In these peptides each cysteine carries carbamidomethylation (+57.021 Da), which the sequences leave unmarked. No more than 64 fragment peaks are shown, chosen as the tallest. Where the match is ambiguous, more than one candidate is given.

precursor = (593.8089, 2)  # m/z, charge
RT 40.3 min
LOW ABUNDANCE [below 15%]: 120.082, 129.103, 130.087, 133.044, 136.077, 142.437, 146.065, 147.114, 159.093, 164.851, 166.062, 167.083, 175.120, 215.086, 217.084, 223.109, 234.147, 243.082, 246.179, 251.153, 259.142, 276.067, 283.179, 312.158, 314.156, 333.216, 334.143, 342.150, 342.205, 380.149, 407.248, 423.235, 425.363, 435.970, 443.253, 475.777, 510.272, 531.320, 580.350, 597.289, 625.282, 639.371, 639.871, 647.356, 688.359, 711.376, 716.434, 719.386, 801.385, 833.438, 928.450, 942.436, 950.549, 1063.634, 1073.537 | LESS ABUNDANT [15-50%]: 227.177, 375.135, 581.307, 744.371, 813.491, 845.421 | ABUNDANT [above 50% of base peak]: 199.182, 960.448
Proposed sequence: LIDTYASFTR (99%)
PTMs: none | Molecular formula: C54H83N13O17 | Calculated monoisotopic mass: 1185.6030 Da | Error: +0.2 ppm | Matched intensity: 62% | Cleavages seen: 8 of 9 | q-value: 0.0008 | Observed mass: 1185.603 Da | Order not fixed by the main ion series: F8-T9
Annotated peaks: {"120.08": "imm F", "136.08": "imm Y", "175.12": "y1", "199.18": "a2", "217.08": "internal DT", "227.18": "b2", "259.14": "y2-NH3", "342.21": "b3", "380.15": "internal DTY", "423.24": "y3", "443.25": "b4", "510.27": "y4", "581.31": "y5", "744.37": "y6", "845.42": "y7", "942.44": "y8-H2O", "960.45": "y8", "1073.54": "y9"}

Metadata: Proteins were proteolysed with trypsin. Run on Orbitrap Exploris 480, fragmented with HCD.